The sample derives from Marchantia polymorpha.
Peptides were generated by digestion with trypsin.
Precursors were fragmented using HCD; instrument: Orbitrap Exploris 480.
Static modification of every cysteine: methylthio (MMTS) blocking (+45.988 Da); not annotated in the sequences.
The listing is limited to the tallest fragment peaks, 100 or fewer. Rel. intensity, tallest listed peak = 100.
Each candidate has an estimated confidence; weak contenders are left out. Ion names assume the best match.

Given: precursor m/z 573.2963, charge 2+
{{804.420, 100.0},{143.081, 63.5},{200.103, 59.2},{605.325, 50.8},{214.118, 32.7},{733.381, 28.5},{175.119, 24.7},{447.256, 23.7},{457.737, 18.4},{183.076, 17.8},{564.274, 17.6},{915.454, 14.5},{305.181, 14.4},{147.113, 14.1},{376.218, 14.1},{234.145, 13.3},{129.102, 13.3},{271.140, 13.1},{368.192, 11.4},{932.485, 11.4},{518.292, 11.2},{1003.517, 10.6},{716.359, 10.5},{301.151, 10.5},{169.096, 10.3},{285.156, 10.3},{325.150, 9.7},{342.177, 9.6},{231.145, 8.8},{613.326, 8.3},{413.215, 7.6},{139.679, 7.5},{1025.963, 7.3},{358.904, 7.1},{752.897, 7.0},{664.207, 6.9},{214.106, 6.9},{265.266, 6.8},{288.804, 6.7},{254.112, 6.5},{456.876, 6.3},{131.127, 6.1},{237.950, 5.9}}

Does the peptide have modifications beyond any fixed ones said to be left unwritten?
No.

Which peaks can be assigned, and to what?
mz,ion
804.420,y9
143.081,b2
200.103,int. AQ
605.325,y7
214.118,b3
733.381,y8
447.256,y5
457.737,y10-H2O++
915.454,y10-NH3
305.181,y3
147.113,y1
376.218,y4
234.145,y2
129.102,y1-H2O
271.140,int. AAQ
932.485,y10
518.292,y6
1003.517,y11
716.359,y8-NH3
301.151,int. SAAA
285.156,int. AAAA
325.150,b4-NH3
342.177,b4
413.215,b5

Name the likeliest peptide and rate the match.
AAAQAQSAAAASK
Confidence in the match: very high, 99%
Also possible: -

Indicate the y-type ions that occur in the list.
y1, y2, y3, y4, y5, y6, y7, y8, y9, y10 and y11.

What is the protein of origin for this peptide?
Translation initiation factor IF-3 (AXG93_3857s1270, A0A176W3B0), residues 285 to 297.

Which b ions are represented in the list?
b2, b3, b4 and b5.

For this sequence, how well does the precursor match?
Calculated m/z: 573.2991; error: -4.9 ppm.